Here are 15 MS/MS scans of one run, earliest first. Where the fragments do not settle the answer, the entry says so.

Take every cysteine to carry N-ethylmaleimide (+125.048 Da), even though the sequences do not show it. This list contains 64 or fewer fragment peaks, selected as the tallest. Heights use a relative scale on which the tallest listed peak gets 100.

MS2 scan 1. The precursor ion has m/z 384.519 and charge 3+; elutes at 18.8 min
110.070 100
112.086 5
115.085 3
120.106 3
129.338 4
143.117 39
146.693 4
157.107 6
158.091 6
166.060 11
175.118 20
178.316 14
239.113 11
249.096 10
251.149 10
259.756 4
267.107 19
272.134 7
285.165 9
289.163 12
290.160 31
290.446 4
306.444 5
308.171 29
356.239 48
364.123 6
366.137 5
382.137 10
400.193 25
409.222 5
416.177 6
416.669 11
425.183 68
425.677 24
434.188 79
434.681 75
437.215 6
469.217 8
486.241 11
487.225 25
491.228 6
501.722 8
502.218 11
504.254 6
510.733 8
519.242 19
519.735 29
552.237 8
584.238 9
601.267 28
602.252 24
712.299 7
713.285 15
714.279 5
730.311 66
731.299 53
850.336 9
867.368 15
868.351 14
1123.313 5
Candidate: LGIHEDSQ(-nh3)NR - 0.65
Fragment ions:
m/z 110.070: imm(H)
m/z 112.086: imm(R-NH3)
m/z 143.117: a2
m/z 157.107: y1-H2O
m/z 158.091: y1-NH3
m/z 175.118: y1
m/z 239.113: internal-HE-CO
m/z 249.096: internal-HE-H2O
m/z 251.149: internal-IH
m/z 267.107: internal-HE
m/z 272.134: y2-NH3
m/z 289.163: y2
m/z 308.171: internal-GIH
m/z 364.123: internal-HED-H2O
m/z 382.137: internal-HED
m/z 400.193: y3
m/z 425.677: y7-H2O^2+
m/z 434.681: y7^2+
m/z 437.215: internal-GIHE
m/z 469.217: y4-H2O
m/z 487.225: y4
m/z 491.228: y8^2+
m/z 510.733: y9-H2O^2+
m/z 519.735: y9^2+
m/z 584.238: y5-H2O
m/z 602.252: y5
m/z 713.285: y6-H2O
m/z 714.279: y6-NH3
m/z 731.299: y6
m/z 850.336: y7-H2O
m/z 868.351: y7

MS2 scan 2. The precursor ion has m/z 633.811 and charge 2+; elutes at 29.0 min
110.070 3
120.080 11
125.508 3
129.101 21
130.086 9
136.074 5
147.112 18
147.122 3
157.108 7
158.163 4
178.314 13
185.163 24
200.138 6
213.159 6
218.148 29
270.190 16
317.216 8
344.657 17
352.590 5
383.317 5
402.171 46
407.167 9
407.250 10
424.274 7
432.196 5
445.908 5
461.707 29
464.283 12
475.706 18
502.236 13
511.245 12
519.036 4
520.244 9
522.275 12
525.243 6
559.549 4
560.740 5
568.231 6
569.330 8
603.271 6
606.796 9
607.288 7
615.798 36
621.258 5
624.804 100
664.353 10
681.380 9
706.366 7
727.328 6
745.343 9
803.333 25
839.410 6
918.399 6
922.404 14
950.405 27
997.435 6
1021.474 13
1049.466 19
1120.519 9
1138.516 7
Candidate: RIHDAADFVAK with an aluminium ion in place of three protons (+23.958 Da); the site is not settled - 0.90
Fragment ions:
m/z 110.070: imm(H)
m/z 120.080: imm(F)
m/z 129.101: y1-H2O
m/z 130.086: y1-NH3
m/z 147.112: y1
m/z 200.138: y2-H2O
m/z 218.148: y2
m/z 270.190: b2
m/z 317.216: y3
m/z 402.171: b7^2+
m/z 407.250: b3
m/z 464.283: y4
m/z 475.706: b8^2+
m/z 522.275: b4
m/z 525.243: b9^2+
m/z 603.271: y5
m/z 624.804: parent-H2O^2+
m/z 664.353: b6
m/z 727.328: y7-H2O
m/z 745.343: y7
m/z 803.333: b7
m/z 922.404: a8
m/z 950.405: b8
m/z 997.435: y9
m/z 1021.474: a9
m/z 1049.466: b9
m/z 1120.519: b10

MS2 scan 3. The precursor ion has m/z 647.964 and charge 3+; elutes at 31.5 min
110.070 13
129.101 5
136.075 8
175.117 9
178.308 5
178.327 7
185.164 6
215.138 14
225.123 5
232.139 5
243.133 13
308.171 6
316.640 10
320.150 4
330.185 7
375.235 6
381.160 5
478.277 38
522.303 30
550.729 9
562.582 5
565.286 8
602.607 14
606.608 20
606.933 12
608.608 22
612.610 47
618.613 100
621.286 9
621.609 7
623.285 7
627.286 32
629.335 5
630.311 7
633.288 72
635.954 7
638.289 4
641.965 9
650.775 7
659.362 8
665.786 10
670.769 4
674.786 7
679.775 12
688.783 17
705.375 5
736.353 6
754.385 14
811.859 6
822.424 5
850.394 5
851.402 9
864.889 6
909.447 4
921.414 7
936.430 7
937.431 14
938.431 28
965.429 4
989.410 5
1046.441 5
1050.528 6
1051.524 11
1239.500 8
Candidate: APRPGEENGTSYHFVTR plus an aluminium ion in place of three protons (+23.958 Da), site not determined - 0.40
Fragment ions:
m/z 110.070: imm(H)
m/z 136.075: imm(Y)
m/z 175.117: y1
m/z 308.171: b3-NH3
m/z 316.640: b6^2+
m/z 330.185: y5^2+
m/z 375.235: y3
m/z 381.160: b7^2+
m/z 522.303: y4
m/z 641.965: parent-H2O^3+
m/z 659.362: y5
m/z 822.424: y6
m/z 909.447: y7

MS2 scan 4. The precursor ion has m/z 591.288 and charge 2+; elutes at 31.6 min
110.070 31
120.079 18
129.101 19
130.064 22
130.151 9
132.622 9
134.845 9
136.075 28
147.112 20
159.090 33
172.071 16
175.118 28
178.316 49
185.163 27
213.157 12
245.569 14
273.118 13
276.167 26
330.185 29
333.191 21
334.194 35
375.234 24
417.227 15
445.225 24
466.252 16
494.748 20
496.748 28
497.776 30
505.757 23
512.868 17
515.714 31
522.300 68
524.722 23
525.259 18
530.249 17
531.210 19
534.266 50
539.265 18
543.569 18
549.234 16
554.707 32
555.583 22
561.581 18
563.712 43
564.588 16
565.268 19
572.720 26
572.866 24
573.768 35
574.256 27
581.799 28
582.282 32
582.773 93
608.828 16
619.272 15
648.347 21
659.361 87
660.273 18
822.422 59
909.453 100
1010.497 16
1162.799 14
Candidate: NGTSYHFVTR - 0.99
Elemental formula: C52H76N16O16 | Stretches of unproven order: none
Fragment ions:
m/z 110.070: imm(H)
m/z 120.079: imm(F)
m/z 136.075: imm(Y)
m/z 172.071: b2
m/z 175.118: y1
m/z 273.118: b3
m/z 276.167: y2
m/z 330.185: y5^2+
m/z 375.234: y3
m/z 496.748: y8-H2O^2+
m/z 505.757: y8^2+
m/z 522.300: y4
m/z 525.259: y9-H2O^2+
m/z 534.266: y9^2+
m/z 582.282: parent-H2O^2+
m/z 582.773: parent-NH3^2+
m/z 659.361: y5
m/z 660.273: b6
m/z 822.422: y6
m/z 909.453: y7
m/z 1010.497: y8

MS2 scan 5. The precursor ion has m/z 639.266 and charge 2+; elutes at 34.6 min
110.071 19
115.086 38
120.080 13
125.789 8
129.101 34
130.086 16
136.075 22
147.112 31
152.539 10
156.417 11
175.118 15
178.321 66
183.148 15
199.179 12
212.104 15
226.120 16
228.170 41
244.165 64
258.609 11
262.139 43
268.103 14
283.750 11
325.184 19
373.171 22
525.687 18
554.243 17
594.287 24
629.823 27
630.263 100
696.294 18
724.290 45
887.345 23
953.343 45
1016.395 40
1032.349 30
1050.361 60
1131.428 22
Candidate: IPNPDYYEDK, carrying an aluminium ion in place of three protons (+23.958 Da) at an undetermined site - 0.90
Protein match: Calnexin (FGENESH: predicted gene_1.472, A0A0K3CBU3) | Protein's organism: Rhodotorula toruloides
Fragment ions:
m/z 129.101: y1-H2O
m/z 130.086: y1-NH3
m/z 136.075: imm(Y)
m/z 147.112: y1
m/z 183.148: a2
m/z 212.104: internal-PN
m/z 262.139: y2
m/z 325.184: b3
m/z 373.171: y3-H2O
m/z 525.687: y8-NH3^2+
m/z 554.243: y4
m/z 630.263: parent-H2O^2+
m/z 696.294: a6
m/z 724.290: b6
m/z 887.345: b7
m/z 953.343: y7
m/z 1016.395: b8
m/z 1050.361: y8-NH3
m/z 1131.428: b9

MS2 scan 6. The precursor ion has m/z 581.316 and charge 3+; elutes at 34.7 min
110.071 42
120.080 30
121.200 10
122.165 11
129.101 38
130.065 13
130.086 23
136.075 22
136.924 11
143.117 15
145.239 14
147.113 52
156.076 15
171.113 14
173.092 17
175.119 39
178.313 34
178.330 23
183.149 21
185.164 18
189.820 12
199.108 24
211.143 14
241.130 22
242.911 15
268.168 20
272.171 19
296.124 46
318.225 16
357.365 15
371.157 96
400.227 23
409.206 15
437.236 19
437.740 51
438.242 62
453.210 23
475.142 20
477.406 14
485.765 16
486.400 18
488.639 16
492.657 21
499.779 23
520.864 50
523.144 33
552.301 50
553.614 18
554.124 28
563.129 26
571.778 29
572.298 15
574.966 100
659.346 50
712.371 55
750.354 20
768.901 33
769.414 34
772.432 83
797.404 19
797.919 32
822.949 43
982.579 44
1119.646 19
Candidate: PTSLHSHPLLSTAQPR - 0.99
Elemental formula: C76H124N24O23 | Protein match: Ribosome biogenesis protein NOP53 (Rt10032_c01g0018, A0A511K6M2) | Protein's organism: Rhodotorula toruloides | Stretches of unproven order: S3-S6, P8-L9, S11-A13
Fragment ions:
m/z 110.071: imm(H)
m/z 171.113: a2
m/z 175.119: y1
m/z 199.108: b2
m/z 272.171: y2
m/z 400.227: y3
m/z 485.765: b9^2+
m/z 659.346: y6
m/z 772.432: y7
m/z 822.949: y15^2+
m/z 982.579: y9
m/z 1119.646: y10

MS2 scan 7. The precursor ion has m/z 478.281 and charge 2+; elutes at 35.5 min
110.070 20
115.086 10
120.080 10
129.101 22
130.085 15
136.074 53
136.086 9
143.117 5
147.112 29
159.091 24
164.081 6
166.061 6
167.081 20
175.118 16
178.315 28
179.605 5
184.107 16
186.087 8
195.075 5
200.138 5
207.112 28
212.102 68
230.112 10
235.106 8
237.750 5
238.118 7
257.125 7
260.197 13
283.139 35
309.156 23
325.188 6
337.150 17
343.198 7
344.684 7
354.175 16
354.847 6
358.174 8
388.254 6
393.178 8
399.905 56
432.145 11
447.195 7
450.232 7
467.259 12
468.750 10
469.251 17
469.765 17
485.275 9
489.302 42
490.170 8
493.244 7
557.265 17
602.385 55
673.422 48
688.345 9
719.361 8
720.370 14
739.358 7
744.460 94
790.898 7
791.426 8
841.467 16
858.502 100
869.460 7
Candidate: PNAALTQLK - 0.99
Elemental formula: C42H74N12O13 | Stretches of unproven order: none
Fragment ions:
m/z 129.101: y1-H2O
m/z 130.085: y1-NH3
m/z 147.112: y1
m/z 184.107: a2
m/z 186.087: internal-NA
m/z 195.075: b2-NH3
m/z 212.102: b2
m/z 230.112: internal-TQ
m/z 257.125: internal-NAA
m/z 260.197: y2
m/z 283.139: b3
m/z 325.188: internal-LTQ-H2O
m/z 337.150: b4-NH3
m/z 343.198: internal-LTQ
m/z 354.175: b4
m/z 388.254: y3
m/z 450.232: b5-NH3
m/z 467.259: b5
m/z 469.765: parent-NH3^2+
m/z 489.302: y4
m/z 602.385: y5
m/z 673.422: y6
m/z 744.460: y7
m/z 841.467: y8-NH3
m/z 858.502: y8

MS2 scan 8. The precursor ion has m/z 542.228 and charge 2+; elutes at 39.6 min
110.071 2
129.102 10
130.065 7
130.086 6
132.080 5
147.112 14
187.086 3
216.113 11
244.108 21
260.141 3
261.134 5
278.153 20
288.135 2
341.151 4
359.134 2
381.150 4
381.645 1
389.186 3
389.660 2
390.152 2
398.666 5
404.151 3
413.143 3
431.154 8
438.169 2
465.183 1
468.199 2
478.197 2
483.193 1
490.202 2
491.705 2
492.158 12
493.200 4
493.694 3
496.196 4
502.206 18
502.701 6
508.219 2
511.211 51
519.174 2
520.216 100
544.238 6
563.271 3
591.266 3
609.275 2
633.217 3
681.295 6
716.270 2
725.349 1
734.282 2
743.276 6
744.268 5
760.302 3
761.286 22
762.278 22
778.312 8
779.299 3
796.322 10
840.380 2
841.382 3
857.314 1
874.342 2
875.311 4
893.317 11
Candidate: TWDHLEMK and an aluminium ion in place of three protons (+23.958 Da), position not fixed by the fragments - 0.90
Protein match: 40S ribosomal protein s20 (FGENESH: predicted gene_11.321, A0A061B3U3) | Protein's organism: Rhodotorula toruloides
Fragment ions:
m/z 110.071: imm(H)
m/z 129.102: y1-H2O
m/z 130.086: y1-NH3
m/z 147.112: y1
m/z 260.141: a2
m/z 278.153: y2
m/z 288.135: b2
m/z 341.151: y5^2+
m/z 389.660: y6-H2O^2+
m/z 390.152: y6-NH3^2+
m/z 398.666: y6^2+
m/z 404.151: internal-HLE(al)
m/z 413.143: y3-H2O
m/z 431.154: y3
m/z 483.193: y7-NH3^2+
m/z 491.705: y7^2+
m/z 519.174: internal-DHLE(al)
m/z 544.238: y4
m/z 681.295: y5
m/z 778.312: y6-H2O
m/z 779.299: y6-NH3
m/z 796.322: y6

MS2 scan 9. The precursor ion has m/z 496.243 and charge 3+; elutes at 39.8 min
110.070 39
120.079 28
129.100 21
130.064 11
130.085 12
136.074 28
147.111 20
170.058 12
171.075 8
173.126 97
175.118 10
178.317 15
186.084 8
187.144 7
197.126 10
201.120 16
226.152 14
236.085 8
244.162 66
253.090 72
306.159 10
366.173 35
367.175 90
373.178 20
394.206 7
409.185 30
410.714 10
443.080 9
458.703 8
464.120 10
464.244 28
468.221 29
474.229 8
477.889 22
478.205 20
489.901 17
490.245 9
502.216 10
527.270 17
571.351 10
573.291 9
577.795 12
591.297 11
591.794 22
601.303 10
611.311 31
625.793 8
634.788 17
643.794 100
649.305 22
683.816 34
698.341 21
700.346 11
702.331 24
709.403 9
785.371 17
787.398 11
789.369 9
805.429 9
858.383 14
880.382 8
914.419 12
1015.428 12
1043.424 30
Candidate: SLTRDESSFGYPK - 0.99
Elemental formula: C65H99N17O23 | Stretches of unproven order: S1-L2, T3-D5, G10-Y11
Fragment ions:
m/z 120.079: imm(F)
m/z 129.100: y1-H2O
m/z 130.085: y1-NH3
m/z 136.074: imm(Y)
m/z 147.111: y1
m/z 173.126: a2
m/z 201.120: b2
m/z 226.152: y2-H2O
m/z 244.162: y2
m/z 306.159: y5^2+
m/z 373.178: internal-TRD
m/z 464.244: y4
m/z 502.216: internal-TRDE
m/z 573.291: b5
m/z 611.311: y5
m/z 634.788: y11-H2O^2+
m/z 643.794: y11^2+
m/z 698.341: y6
m/z 702.331: b6
m/z 785.371: y7
m/z 789.369: b7
m/z 858.383: b8-H2O
m/z 914.419: y8

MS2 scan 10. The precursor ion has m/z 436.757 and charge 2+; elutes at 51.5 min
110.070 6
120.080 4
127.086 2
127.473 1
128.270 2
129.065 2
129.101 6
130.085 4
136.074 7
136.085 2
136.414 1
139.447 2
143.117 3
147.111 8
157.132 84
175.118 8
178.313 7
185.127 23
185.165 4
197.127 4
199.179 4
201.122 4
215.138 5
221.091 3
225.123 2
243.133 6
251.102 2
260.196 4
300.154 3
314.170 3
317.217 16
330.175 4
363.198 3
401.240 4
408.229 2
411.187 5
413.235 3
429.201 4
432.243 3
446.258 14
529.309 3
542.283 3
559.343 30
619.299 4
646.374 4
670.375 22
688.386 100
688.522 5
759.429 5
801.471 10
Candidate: ALELEGLK - 0.99
Elemental formula: C39H69N9O13 | Stretches of unproven order: none
Fragment ions:
m/z 129.101: y1-H2O
m/z 130.085: y1-NH3
m/z 147.111: y1
m/z 157.132: a2
m/z 185.127: b2
m/z 215.138: internal-LE-CO
m/z 225.123: internal-LE-H2O
m/z 243.133: internal-LE
m/z 260.196: y2
m/z 300.154: internal-LEG
m/z 314.170: b3
m/z 317.217: y3
m/z 401.240: y7^2+
m/z 413.235: internal-LEGL
m/z 446.258: y4
m/z 559.343: y5
m/z 670.375: y6-H2O
m/z 688.386: y6
m/z 801.471: y7

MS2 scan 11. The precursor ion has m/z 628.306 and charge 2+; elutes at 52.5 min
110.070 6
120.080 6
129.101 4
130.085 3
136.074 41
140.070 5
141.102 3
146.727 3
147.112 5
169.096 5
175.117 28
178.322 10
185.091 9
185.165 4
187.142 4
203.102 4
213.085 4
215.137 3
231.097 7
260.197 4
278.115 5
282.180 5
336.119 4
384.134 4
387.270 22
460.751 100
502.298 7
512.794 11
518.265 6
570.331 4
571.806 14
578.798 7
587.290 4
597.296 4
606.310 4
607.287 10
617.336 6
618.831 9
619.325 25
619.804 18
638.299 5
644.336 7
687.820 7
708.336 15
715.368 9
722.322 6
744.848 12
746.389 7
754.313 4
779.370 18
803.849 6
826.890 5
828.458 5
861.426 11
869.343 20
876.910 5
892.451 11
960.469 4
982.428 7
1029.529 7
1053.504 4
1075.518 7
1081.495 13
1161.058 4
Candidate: YGDFRDDIVR - 0.99
Elemental formula: C55H82N16O18 | Stretches of unproven order: Y1-G2, F4-D6
Fragment ions:
m/z 120.080: imm(F)
m/z 136.074: imm(Y)
m/z 175.117: y1
m/z 336.119: b3
m/z 387.270: y3
m/z 460.751: y7^2+
m/z 502.298: y4
m/z 518.265: y8^2+
m/z 754.313: b6
m/z 869.343: b7
m/z 982.428: b8
m/z 1053.504: a9
m/z 1075.518: y9-NH3
m/z 1081.495: b9

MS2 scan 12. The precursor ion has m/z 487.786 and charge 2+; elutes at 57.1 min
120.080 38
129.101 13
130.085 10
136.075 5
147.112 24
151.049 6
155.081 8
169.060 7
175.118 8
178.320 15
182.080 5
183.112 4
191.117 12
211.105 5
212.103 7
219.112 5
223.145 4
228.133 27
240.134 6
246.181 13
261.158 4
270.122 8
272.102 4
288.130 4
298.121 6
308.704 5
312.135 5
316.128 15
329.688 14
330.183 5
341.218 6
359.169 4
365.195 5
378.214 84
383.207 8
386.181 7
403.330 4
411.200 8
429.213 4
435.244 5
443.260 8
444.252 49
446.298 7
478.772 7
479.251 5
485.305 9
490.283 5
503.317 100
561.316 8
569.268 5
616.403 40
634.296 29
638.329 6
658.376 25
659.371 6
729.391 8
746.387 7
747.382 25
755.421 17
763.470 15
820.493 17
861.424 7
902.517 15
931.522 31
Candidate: AT(-h2o)GFLGTVVK - 0.90
Elemental formula: C46H75N11O12 | Stretches of unproven order: A1-T2, T7-V8
Fragment ions:
m/z 120.080: imm(F)
m/z 129.101: y1-H2O
m/z 130.085: y1-NH3
m/z 147.112: y1
m/z 155.081: b2
m/z 212.103: b3
m/z 246.181: y2
m/z 308.704: y6^2+
m/z 359.169: b4
m/z 443.260: y9-H2O^2+
m/z 446.298: y4
m/z 485.305: y5-H2O
m/z 503.317: y5
m/z 616.403: y6
m/z 729.391: b8
m/z 763.470: y7
m/z 820.493: y8

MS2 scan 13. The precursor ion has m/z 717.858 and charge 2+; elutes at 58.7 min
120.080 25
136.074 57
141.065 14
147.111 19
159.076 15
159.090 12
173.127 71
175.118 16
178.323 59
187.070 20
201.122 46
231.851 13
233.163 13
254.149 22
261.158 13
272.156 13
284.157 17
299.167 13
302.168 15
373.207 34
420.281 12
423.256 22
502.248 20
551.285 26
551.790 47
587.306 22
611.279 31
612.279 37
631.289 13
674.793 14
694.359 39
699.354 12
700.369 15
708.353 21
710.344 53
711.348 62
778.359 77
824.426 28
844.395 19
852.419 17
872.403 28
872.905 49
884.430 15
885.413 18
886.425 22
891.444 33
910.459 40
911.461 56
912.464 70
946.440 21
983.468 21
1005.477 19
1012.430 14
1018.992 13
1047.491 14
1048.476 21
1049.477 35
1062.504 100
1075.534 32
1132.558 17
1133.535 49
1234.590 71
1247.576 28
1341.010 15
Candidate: SLTAGNIFEEPEK - 0.99
Elemental formula: C63H99N15O23 | Stretches of unproven order: S1-L2, P11-E12
Fragment ions:
m/z 120.080: imm(F)
m/z 147.111: y1
m/z 173.127: a2
m/z 201.122: b2
m/z 284.157: b3-H2O
m/z 302.168: b3
m/z 373.207: b4
m/z 502.248: y4
m/z 631.289: y5
m/z 778.359: y6
m/z 891.444: y7
m/z 1005.477: y8
m/z 1062.504: b10
m/z 1133.535: y10
m/z 1234.590: y11

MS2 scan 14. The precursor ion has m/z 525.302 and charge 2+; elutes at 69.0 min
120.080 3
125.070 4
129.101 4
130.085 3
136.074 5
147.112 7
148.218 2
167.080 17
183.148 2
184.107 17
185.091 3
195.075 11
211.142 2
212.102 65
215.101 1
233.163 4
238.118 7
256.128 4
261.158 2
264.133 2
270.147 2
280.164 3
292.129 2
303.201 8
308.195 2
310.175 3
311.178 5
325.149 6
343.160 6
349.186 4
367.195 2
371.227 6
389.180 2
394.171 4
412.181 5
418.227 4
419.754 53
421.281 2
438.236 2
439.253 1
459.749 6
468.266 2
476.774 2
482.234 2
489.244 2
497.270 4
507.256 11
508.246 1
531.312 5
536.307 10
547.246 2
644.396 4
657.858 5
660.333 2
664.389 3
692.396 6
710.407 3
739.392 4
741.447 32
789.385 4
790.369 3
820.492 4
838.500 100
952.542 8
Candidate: PNPPLLDGVK - 0.99
Elemental formula: C48H80N12O14 | Stretches of unproven order: G8-V9
Fragment ions:
m/z 129.101: y1-H2O
m/z 130.085: y1-NH3
m/z 147.112: y1
m/z 183.148: internal-PL-CO
m/z 184.107: a2
m/z 195.075: b2-NH3
m/z 211.142: internal-PL
m/z 212.102: b2
m/z 292.129: b3-NH3
m/z 303.201: y3
m/z 308.195: internal-PPL
m/z 371.227: y7^2+
m/z 389.180: b4-NH3
m/z 418.227: y4
m/z 419.754: y8^2+
m/z 421.281: internal-PPLL
m/z 439.253: internal-PLLD
m/z 468.266: y9-NH3^2+
m/z 476.774: y9^2+
m/z 531.312: y5
m/z 536.307: internal-PPLLD
m/z 644.396: y6
m/z 741.447: y7
m/z 820.492: y8-H2O
m/z 838.500: y8
m/z 952.542: y9

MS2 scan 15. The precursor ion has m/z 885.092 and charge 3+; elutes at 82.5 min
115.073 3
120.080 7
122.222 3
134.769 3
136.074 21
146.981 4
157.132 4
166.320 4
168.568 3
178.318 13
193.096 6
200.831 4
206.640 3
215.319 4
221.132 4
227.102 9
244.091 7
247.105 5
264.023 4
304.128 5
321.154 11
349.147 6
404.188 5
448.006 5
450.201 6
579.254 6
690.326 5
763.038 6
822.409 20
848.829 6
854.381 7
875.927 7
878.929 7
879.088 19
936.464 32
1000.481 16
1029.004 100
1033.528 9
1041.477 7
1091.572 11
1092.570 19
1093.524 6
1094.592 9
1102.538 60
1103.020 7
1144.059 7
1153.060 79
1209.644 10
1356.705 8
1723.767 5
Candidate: GAGYTFGQDISEAFN(deam)HNNGLTLVAR - 0.60 or GAGYTFGQDISEAFNHNN(deam)GLTLVAR - 0.25 or GAGYTFGQDISEAFNHN(deam)NGLTLVAR - 0.05
Too few site-determining ions to place the modification firmly.
Fragment ions under the best match:
m/z 120.080: imm(F)
m/z 136.074: imm(Y)
m/z 244.091: internal-QD
m/z 321.154: a4
m/z 349.147: b4
m/z 450.201: b5
m/z 579.254: b6-H2O
m/z 822.409: y15^2+
m/z 879.088: parent-H2O^3+
m/z 936.464: y17^2+
m/z 1000.481: y18^2+
m/z 1029.004: y19^2+
m/z 1093.524: y20-H2O^2+
m/z 1094.592: y10
m/z 1102.538: y20^2+
m/z 1144.059: y21-H2O^2+
m/z 1153.060: y21^2+
m/z 1209.644: y11
m/z 1356.705: y12

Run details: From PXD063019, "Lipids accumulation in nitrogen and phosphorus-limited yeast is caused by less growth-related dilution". The study covers Yarrowia lipolytica and Rhodotorula toruloides. Sample conditions: strain: IFO0880; material: cells; method: label-free data-dependent acquisition, Orbitrap Fusion Lumos. Enzyme: trypsin. Peptide fragmentation: HCD.